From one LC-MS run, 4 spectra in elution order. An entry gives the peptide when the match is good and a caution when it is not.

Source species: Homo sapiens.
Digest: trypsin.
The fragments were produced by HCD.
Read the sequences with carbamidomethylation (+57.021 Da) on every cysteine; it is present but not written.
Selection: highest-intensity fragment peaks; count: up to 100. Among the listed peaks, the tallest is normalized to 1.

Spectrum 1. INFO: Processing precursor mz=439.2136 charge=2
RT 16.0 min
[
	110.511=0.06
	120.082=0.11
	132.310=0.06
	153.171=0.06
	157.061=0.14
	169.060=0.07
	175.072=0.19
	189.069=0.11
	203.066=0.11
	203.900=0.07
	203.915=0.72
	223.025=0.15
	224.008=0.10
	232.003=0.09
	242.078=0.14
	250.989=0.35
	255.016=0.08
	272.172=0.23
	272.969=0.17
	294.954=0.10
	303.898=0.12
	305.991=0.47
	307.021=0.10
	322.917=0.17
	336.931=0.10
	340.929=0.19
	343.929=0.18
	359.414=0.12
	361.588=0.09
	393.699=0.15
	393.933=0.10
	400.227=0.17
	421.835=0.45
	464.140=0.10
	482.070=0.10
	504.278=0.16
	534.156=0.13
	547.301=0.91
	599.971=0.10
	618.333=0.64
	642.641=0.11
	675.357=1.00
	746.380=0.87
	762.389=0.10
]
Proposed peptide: N[+0.9840]SGAFQPR (prob. 0.99)
Monoisotopic mass: 876.4090 Da; Order not fixed by the main ion series: P7-R8
Ions assigned: 120.082 is imm(F); 175.072 is a2; 203.066 is b2; 242.078 is b3-H2O; 272.172 is y2; 400.227 is y3; 547.301 is y4; 618.333 is y5; 675.357 is y6; 762.389 is y7

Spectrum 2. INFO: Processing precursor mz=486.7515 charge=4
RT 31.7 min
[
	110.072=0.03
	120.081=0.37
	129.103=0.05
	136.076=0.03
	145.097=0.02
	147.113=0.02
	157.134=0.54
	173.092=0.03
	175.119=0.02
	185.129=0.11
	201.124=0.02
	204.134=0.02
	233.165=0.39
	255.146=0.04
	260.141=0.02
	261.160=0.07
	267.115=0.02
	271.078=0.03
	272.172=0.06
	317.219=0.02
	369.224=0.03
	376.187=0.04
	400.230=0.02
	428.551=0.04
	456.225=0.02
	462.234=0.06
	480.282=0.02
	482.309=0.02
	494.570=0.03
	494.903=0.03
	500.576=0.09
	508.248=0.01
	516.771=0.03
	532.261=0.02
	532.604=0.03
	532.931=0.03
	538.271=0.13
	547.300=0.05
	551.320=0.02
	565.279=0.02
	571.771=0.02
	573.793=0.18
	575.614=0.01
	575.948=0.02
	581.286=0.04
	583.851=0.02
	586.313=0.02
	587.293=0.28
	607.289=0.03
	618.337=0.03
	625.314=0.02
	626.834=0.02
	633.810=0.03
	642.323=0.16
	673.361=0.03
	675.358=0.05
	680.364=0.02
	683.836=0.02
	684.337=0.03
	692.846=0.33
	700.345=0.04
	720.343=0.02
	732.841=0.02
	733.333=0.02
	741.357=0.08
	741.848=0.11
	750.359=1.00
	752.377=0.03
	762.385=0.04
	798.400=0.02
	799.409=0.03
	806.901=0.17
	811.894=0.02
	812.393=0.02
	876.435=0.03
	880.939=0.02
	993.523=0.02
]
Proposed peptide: AIFIDTHNRNSGAFQPR (prob. 0.99)
Monoisotopic mass: 1942.9762 Da; Order not fixed by the main ion series: A1-I2
Ions assigned: 110.072 is imm(H); 120.081 is imm(F); 157.134 is a2; 175.119 is y1; 185.129 is b2; 233.165 is internal IF-CO; 255.146 is y2-NH3; 261.160 is internal IF; 272.172 is y2; 376.187 is internal FID; 400.230 is y3; 428.551 is y11^3; 462.234 is y12^3; 500.576 is y13^3; 516.771 is y9^2; 538.271 is y14^3; 547.300 is y4; 565.279 is y10-NH3^2; 573.793 is y10^2; 587.293 is y15^3; 618.337 is y5; 633.810 is y11-NH3^2; 642.323 is y11^2; 675.358 is y6; 683.836 is y12-H2O^2; 684.337 is y12-NH3^2; 692.846 is y12^2; 741.357 is y13-H2O^2; 741.848 is y13-NH3^2; 750.359 is y13^2; 762.385 is y7; 806.901 is y14^2; 876.435 is y8

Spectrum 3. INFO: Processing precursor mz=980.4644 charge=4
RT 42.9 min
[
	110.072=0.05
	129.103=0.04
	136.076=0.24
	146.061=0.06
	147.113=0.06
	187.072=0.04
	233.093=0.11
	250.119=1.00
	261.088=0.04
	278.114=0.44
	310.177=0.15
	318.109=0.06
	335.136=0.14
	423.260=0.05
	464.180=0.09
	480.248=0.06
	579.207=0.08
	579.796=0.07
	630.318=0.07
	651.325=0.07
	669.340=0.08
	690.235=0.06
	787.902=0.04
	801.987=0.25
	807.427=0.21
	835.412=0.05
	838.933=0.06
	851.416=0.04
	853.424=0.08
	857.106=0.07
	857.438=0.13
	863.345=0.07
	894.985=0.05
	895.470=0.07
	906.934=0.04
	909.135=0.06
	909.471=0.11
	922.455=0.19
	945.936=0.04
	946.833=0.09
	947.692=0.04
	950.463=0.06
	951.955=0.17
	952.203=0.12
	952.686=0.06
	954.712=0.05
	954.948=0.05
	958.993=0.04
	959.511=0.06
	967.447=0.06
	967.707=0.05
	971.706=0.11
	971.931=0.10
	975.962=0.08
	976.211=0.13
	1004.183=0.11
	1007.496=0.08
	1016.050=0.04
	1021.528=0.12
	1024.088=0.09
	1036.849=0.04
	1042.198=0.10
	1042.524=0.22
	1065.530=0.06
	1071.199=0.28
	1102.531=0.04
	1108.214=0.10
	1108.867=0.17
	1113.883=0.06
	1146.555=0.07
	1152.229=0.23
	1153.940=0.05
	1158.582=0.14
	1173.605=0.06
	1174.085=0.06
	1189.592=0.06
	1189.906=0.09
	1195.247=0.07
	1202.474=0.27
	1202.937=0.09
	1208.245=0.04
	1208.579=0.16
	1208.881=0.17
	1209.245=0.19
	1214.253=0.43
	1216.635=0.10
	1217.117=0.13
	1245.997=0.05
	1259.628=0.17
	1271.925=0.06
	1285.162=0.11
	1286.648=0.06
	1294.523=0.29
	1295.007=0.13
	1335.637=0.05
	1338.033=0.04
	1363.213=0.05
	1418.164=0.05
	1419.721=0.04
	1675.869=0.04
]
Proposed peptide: NYGEDQSNGDLGVHSGEELQLTTTITHVDGPTEIYK selected as M+1 (prob. 0.60); NYGEDQSNGDLGVHSGEELQ[+0.9840]LTTTITHVDGPTEIYK (prob. 0.15); NYGEDQSN[+0.9840]GDLGVHSGEELQLTTTITHVDGPTEIYK (prob. 0.15)
Ions assigned, assuming the first: 110.072 is imm(H); 129.103 is y1-H2O; 136.076 is imm(Y); 147.113 is y1; 187.072 is internal GE; 250.119 is a2; 261.088 is b2-NH3; 278.114 is b2; 310.177 is y2; 318.109 is b3-NH3; 335.136 is b3; 423.260 is y3; 464.180 is b4; 579.207 is b5; 579.796 is y10^2; 630.318 is y11^2; 690.235 is b6-NH3; 787.902 is y14^2; 807.427 is y7; 857.106 is y23^3; 857.438 is y23^3 M+1; 894.985 is y16^2; 909.135 is y25^3; 909.471 is y25^3 M+1; 922.455 is y8; 946.833 is y26^3; 958.993 is y17^2; 975.962 is prec-NH3^4; 976.211 is prec-NH3^4 M+1; 1004.183 is y28^3; 1021.528 is y9; 1042.198 is y29^3; 1042.524 is y29^3 M+1; 1071.199 is y30^3; 1113.883 is y31^3; 1152.229 is y32^3; 1158.582 is y10; 1195.247 is y33^3; 1214.253 is y34^3; 1216.635 is y22^2; 1259.628 is y11; 1285.162 is y23^2; 1363.213 is y25^2; 1419.721 is y26^2; 1675.869 is y15

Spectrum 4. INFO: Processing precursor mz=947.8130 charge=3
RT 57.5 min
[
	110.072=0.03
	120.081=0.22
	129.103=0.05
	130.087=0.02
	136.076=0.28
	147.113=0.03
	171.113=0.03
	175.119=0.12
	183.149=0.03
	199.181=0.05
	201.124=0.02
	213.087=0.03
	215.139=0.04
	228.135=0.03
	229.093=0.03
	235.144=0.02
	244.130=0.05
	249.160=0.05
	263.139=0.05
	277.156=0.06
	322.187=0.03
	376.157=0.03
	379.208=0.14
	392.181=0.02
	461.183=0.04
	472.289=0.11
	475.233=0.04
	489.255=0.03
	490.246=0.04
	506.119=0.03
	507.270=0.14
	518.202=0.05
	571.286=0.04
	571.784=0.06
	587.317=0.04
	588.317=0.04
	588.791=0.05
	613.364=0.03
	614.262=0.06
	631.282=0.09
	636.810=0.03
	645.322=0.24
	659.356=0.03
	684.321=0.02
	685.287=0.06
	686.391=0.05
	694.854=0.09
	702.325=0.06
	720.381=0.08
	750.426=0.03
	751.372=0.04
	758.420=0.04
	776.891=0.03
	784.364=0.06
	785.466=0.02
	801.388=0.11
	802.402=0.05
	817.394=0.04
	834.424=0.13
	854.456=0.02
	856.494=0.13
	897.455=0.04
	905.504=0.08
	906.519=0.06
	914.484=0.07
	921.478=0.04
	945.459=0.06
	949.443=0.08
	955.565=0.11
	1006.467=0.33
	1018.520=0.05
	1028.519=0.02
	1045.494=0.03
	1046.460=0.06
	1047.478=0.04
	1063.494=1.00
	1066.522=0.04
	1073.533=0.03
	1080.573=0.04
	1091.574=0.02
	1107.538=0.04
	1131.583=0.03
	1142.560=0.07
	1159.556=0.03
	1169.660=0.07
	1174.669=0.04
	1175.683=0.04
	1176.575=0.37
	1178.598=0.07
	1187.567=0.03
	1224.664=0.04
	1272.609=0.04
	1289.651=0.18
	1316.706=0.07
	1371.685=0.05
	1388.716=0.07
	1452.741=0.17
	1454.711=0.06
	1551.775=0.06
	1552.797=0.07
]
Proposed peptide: MSNQGIAVLNNFVYLIGGDNNVQGFR selected as M+1 (prob. 0.90)
Monoisotopic mass: 2839.4075 Da; Order not fixed by the main ion series: M1-Q4, N21-V22
Ions assigned: 120.081 is imm(F); 136.076 is imm(Y); 171.113 is internal GI; 175.119 is y1; 228.135 is internal LN; 229.093 is internal NN; 235.144 is internal VY-CO; 249.160 is internal YL-CO; 263.139 is internal VY; 277.156 is internal YL; 322.187 is y2; 379.208 is y3; 461.183 is b4; 475.233 is y8^2; 489.255 is y4-H2O; 490.246 is y4-NH3; 507.270 is y4; 518.202 is b5; 588.791 is y11^2; 614.262 is b6-NH3; 631.282 is b6; 636.810 is y12-NH3^2; 645.322 is y12^2; 684.321 is b7-H2O; 685.287 is b7-NH3; 702.325 is b7; 720.381 is y6; 784.364 is b8-NH3; 801.388 is b8; 817.394 is y7-NH3; 834.424 is y7; 897.455 is b9-NH3; 914.484 is b9; 949.443 is y8; 1006.467 is y9; 1028.519 is b10; 1045.494 is y10-H2O; 1046.460 is y10-NH3; 1063.494 is y10; 1142.560 is b11; 1159.556 is y11-NH3; 1176.575 is y11; 1272.609 is b12-NH3; 1289.651 is b12; 1371.685 is b13-NH3; 1388.716 is b13; 1452.741 is y13; 1551.775 is b14